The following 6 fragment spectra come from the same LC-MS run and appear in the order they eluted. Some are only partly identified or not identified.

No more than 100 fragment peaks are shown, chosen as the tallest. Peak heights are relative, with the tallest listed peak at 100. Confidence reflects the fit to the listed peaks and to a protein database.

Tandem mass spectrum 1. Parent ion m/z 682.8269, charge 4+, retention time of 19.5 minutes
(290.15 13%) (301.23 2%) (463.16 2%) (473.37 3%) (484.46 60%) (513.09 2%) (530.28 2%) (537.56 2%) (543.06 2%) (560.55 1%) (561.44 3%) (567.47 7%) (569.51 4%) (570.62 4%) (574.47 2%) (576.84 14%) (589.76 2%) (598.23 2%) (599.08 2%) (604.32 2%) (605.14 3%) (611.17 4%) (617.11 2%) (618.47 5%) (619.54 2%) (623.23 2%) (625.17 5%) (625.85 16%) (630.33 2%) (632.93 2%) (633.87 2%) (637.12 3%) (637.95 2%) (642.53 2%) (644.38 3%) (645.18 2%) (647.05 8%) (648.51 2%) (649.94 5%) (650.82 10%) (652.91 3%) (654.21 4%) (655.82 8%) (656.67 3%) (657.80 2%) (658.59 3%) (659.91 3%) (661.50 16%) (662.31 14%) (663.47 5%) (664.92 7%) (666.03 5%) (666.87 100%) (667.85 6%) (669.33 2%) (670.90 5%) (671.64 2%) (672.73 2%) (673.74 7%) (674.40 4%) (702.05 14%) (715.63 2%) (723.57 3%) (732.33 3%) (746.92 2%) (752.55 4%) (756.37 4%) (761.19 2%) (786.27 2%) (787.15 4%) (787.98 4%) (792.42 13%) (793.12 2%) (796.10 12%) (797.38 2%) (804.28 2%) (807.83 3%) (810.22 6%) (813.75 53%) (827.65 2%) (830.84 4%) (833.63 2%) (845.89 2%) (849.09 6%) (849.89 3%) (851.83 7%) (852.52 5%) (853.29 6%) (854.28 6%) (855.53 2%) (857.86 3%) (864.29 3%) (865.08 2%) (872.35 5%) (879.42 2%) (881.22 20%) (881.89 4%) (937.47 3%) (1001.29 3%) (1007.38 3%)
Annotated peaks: y2 (290.15), y5 (625.17), y8 (854.28), y9 (1001.29), y19++ (881.22), b4 (852.52), b5++ (484.46), b10++ (647.05), b14++ (796.10), b15+++ (576.84), b16+++ (625.85), b19+++ (702.05), b22+++ (813.75), y13-H2O++ (661.50)
Matches:
1) [TMT6plex]-APK[TMT6plex]PDGPGGGPGGSHM[Oxidation]GGN[Deamidated]YGDDR [0.90]
Calculated monoisotopic mass: 2727.2713 Da | Matched intensity: 39%

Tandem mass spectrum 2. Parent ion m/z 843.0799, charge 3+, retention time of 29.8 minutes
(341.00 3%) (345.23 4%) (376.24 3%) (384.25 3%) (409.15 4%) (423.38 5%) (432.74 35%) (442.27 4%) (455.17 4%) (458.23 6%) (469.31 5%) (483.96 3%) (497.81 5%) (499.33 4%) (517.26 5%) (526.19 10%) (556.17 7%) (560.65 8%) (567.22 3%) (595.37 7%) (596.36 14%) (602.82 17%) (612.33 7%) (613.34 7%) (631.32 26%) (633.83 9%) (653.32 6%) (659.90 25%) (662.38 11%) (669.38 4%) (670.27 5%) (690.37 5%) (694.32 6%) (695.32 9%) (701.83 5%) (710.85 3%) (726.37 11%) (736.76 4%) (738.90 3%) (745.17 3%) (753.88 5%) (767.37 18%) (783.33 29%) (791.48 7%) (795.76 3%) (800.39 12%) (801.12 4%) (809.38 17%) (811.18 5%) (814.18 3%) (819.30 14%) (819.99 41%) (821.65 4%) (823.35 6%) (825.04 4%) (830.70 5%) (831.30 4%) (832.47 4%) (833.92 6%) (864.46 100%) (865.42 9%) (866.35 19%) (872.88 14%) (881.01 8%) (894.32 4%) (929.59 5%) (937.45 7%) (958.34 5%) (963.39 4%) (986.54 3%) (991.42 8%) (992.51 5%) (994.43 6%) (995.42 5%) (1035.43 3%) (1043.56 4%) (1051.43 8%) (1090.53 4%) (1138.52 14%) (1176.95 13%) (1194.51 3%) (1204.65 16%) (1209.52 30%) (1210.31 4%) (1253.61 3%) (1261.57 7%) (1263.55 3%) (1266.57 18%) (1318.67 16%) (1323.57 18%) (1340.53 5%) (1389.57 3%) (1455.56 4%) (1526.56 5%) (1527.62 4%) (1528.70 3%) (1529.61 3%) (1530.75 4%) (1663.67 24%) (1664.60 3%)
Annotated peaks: y3 (345.23), y4 (442.27), y5 (499.33), y7 (613.34), y8 (670.27), y9 (767.37), y10 (864.46), y10++ (432.74), y13 (1204.65), y13++ (602.82), y14 (1261.57), y14++ (631.32), y15 (1318.67), y15++ (659.90), y16 (1389.57), y16++ (695.32), y17++ (738.90), y21++ (872.88), y26++ (1035.43), b4 (458.23), b6 (612.33), b7 (669.38), b8 (726.37), b9 (783.33), b11 (937.45), b12 (994.43), b13 (1051.43), b13++ (526.19), b14 (1138.52), b15 (1209.52), b16 (1266.57), b16++ (633.83), b17 (1323.57), b17++ (662.38), b18++ (710.85), b20 (1663.67), b21++ (881.01), b26++ (1043.56), b29++ (1176.95), y12-NH3 (1090.53), b15-H2O++ or y7-NH3 (596.36), y10 13C (865.42), b20 13C (1664.60)
Matches:
1) [TMT6plex]-GGGGPGGGGPGGGSAGGPS[Formyl]QPPGGGGPGIR [0.90]
Calculated monoisotopic mass: 2526.2163 Da | Matched intensity: 64%

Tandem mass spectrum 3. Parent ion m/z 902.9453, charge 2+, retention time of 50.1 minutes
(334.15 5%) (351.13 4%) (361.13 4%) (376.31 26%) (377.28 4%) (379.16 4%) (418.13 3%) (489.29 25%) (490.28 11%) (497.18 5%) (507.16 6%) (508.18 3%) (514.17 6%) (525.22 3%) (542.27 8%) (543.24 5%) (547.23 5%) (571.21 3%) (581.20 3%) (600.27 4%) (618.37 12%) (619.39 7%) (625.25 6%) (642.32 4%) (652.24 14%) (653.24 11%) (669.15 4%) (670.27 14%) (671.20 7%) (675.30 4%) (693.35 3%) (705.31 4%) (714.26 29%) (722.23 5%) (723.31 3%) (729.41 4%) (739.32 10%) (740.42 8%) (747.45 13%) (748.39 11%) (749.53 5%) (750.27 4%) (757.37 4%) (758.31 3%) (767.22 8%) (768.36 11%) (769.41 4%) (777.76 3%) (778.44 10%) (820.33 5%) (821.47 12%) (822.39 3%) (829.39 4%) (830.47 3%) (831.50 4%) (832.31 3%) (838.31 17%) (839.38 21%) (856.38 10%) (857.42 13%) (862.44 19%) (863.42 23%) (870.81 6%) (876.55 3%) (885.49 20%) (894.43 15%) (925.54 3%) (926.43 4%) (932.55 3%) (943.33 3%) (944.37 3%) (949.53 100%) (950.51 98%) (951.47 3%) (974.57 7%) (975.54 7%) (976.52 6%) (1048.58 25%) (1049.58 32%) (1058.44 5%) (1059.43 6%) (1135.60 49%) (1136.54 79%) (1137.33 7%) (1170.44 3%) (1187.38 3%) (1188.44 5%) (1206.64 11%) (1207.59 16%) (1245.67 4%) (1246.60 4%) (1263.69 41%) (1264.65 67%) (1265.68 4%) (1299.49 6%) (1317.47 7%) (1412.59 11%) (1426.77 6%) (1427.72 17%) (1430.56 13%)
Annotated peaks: y1 (376.31), y2 (489.29), y3 (618.37), y4 (747.45), y5 (862.44), y6 (949.53), y7 (1048.58), y8 (1135.60), y9 (1206.64), y10 (1263.69), y11 (1426.77), y14++ (821.47), b4 (379.16), b5 (542.27), b7 (670.27), b8 (757.37), b9 (856.38), b10 (943.33), b11 (1058.44), y6-NH3 (932.55), y10-H2O (1245.67), y10-NH3 (1246.60), b4-H2O (361.13), b6-H2O (581.20), b7-H2O (652.24), b8-H2O (739.32), b9-H2O (838.31), a4 (351.13), a5 (514.17), a6 (571.21), a7 (642.32), y1 13C (377.28), y2 13C (490.28), b7 13C (671.20)
Matches:
1) YSGAYGASVSDEELK[TMT6plex] [0.99]
Calculated monoisotopic mass: 1803.8730 Da | Matched intensity: 40%

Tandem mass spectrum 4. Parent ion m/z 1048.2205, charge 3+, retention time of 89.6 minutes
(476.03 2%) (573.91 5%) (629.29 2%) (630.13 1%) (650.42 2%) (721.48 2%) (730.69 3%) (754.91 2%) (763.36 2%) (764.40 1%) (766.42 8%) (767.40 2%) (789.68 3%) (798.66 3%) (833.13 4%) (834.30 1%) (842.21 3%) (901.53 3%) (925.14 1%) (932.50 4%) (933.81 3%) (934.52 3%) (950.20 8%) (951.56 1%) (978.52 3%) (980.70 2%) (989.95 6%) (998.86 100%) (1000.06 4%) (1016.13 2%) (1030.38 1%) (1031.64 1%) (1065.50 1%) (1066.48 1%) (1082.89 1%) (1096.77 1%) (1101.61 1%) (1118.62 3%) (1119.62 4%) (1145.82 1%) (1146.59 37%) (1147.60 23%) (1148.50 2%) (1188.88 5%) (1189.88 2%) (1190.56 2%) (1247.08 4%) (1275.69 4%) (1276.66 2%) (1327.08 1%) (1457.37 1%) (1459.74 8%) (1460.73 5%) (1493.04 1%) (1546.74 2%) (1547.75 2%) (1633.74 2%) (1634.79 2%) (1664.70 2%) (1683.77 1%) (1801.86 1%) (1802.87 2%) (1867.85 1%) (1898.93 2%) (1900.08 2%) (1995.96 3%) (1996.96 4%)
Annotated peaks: y4 (650.42), y5 (763.36), y8 (978.52), y11 (1275.69), y13 (1459.74), y14 (1546.74), y17 (1801.86), y17++ (901.53), y18 (1898.93), y18++ (950.20), y19 (1995.96), y19++ (998.86), y23++ (1188.88), b5 (629.29), b6 (766.42), b10 (1146.59), b10++ (573.91), b15++ (798.66), b16++ (842.21), b24++ (1190.56), b8-H2O (932.50), a10 (1118.62), y5 13C (764.40), b6 13C (767.40), b10 13C (1147.60), y11 13C (1276.66), y13 13C (1460.73), y18 13C (1900.08), y19 13C (1996.96)
Matches:
1) [TMT6plex]-GGPTSHPSPVPPPASSPSPLSGSALC[Carbamidomethyl]GGK[TMT6plex] isolated at M+1 [0.99]
Calculated monoisotopic mass: 3140.6330 Da | Matched intensity: 76%

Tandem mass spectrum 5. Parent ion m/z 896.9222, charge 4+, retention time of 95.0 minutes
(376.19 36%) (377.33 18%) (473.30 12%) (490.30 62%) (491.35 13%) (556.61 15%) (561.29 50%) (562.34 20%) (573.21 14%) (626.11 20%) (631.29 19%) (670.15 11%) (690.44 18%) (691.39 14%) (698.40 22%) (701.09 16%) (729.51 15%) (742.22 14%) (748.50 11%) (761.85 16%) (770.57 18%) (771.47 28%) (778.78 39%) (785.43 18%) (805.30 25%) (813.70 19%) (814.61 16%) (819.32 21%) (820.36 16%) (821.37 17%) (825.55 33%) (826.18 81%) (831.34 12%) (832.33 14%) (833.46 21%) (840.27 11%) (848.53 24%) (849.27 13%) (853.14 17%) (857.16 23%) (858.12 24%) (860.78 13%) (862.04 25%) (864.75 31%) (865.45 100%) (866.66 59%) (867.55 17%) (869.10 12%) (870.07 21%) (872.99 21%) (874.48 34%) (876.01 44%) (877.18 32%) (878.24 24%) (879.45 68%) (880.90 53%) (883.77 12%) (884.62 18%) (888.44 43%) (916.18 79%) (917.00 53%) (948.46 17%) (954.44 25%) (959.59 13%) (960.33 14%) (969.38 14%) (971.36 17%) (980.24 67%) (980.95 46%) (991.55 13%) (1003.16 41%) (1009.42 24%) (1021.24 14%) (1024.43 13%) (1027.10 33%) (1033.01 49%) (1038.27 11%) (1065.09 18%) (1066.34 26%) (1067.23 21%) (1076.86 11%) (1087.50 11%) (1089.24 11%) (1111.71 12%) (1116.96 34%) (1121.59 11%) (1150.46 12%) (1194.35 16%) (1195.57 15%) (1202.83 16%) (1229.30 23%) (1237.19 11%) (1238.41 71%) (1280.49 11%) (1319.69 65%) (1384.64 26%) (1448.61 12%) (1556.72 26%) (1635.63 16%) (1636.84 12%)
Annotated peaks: y1 (376.19), y2 (490.30), y3 (561.29), y4 (690.44), y5 (819.32), y6 (948.46), y16++ (1009.42), b15++ (916.18), b16++ (980.24), b18++ (1066.34), b19++ (1116.96), y2 13C (491.35), y3 13C (562.34)
Matches:
1) [TMT6plex]-YC[Carbamidomethyl]GHLYGLGSGSSYVQN[Deamidated]GTGNAYEEEANK[TMT6plex] [0.25]
2) [TMT6plex]-YC[Carbamidomethyl]GHLYGLGSGSSYVQNGTGN[Deamidated]AYEEEANK[TMT6plex] [0.05]
3) something unlisted [0.70]
Positional isomers that this scan does not fully resolve.

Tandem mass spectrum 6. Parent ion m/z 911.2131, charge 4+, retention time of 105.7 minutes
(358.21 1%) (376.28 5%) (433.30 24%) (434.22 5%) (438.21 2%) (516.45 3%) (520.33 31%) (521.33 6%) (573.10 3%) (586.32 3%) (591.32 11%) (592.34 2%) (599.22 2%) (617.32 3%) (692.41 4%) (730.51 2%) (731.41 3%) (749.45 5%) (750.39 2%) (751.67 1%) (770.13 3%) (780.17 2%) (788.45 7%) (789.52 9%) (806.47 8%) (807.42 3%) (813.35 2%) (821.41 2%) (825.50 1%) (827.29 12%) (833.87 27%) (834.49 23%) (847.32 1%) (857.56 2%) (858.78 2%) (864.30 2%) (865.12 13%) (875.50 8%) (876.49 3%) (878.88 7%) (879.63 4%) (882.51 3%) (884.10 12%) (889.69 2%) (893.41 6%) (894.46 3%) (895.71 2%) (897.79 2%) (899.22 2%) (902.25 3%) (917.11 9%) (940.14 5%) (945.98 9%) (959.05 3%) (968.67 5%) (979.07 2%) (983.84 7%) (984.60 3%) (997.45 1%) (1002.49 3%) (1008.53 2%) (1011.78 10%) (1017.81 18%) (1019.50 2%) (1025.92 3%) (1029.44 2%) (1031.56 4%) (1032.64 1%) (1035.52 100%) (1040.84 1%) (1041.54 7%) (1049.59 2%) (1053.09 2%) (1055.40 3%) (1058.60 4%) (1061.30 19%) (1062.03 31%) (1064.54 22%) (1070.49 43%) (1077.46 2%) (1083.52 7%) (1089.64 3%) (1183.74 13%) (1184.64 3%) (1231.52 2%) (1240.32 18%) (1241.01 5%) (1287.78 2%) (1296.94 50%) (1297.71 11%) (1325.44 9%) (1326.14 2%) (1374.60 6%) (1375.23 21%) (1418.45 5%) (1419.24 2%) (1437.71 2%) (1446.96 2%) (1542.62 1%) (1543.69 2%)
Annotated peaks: y1 (376.28), y2 (433.30), y3 (520.33), y4 (591.32), y5 (692.41), y6 (749.45), y7 (806.47), y8 (893.41), y10 (1049.59), b13++ (833.87), b16++ (968.67), b18++ (1061.30), b20++ (1183.74), b21++ (1240.32), b22++ (1296.94), b23++ (1325.44), b24++ (1374.60), b25++ (1418.45), b26++ (1446.96), y6-H2O (731.41), y7-H2O (788.45), y8-H2O (875.50), y7-NH3 or a6 (789.52), y2 13C (434.22), y3 13C (521.33), y4 13C (592.34), y6 13C (750.39), y7 13C (807.42), y8 13C (894.46)
Matches:
1) [TMT6plex]-AGDSEQTLQNHQQPN[Deamidated]GGEPFLIGVSGGTASGK[TMT6plex] isolated at M+1 [0.85]
2) something unlisted [0.15]
Calculated monoisotopic mass: 3639.8171 Da | Matched intensity: 38%

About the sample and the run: The sample was obtained from Homo sapiens. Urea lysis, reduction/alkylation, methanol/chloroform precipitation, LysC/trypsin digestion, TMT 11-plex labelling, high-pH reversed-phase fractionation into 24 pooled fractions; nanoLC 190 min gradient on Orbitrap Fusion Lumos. Conditions of this sample: run type: fraction series; strain: Jurkat; material: cells; health: T-cell acute lymphoblastic leukemia cell line; time: 4 hours; tmt channels: vehicle (DMSO) x3, ALV1 1 µM, ALV2 1 µM; fraction: 2. The proteins had been digested by trypsin. How were the spectra acquired? On Orbitrap Fusion Lumos, using CID. Fragment m/z values are accurate only to about 0.5.